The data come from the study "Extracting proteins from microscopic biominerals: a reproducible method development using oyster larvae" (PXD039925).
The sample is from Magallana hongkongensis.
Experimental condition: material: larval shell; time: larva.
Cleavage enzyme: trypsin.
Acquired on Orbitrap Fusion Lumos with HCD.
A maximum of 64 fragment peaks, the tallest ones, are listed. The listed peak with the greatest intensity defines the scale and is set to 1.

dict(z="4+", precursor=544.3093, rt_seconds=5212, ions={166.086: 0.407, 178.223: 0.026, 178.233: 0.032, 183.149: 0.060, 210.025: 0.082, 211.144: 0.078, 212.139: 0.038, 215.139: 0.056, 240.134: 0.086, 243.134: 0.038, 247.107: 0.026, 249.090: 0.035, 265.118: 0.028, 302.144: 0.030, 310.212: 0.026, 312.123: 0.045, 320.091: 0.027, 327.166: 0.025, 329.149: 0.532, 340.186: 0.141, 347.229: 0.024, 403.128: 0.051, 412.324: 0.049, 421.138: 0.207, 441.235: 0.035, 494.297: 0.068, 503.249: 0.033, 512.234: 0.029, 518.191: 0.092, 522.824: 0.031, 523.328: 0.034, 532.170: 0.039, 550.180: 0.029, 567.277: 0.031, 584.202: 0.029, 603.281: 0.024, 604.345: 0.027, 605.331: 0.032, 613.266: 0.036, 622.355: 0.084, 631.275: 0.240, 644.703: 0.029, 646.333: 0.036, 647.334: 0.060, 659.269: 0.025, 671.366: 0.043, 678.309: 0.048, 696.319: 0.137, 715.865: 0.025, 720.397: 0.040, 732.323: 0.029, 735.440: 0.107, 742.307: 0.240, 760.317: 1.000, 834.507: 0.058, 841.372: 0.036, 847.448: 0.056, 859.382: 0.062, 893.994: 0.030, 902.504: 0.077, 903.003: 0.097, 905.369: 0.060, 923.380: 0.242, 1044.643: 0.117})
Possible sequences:
- LEKPFSNEGKPLVIQFTVK [fairly confident]
Formula: C102H164N24O28 | Calculated mass: 2173.2147 Da | Mass error: -3.0 ppm | Explained intensity: 17% | Cleavages seen: 8 of 18 | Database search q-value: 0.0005 | Residues whose order the peaks leave open: L1-E2, P4-K10, P11-L12, T17-K19
Annotated peaks:
215.139,a2
243.134,b2
347.229,y3
494.297,y4
522.824,y9++
523.328,y9++ isotope
604.345,y5-H2O
605.331,y5-NH3
622.355,y5
644.703,y17+++
720.397,b13++
735.440,y6
834.507,y7
893.994,y16-NH3++
902.504,y16++
903.003,y16++ isotope
1044.643,y9
Likely co-fragmented peptide: TM[Oxidation]GDPLEYF (2+), giving y1 166.086, b2 249.090, y2 329.149, b4 421.138, b5 518.191, b6 631.275, b7 760.317, b8 923.380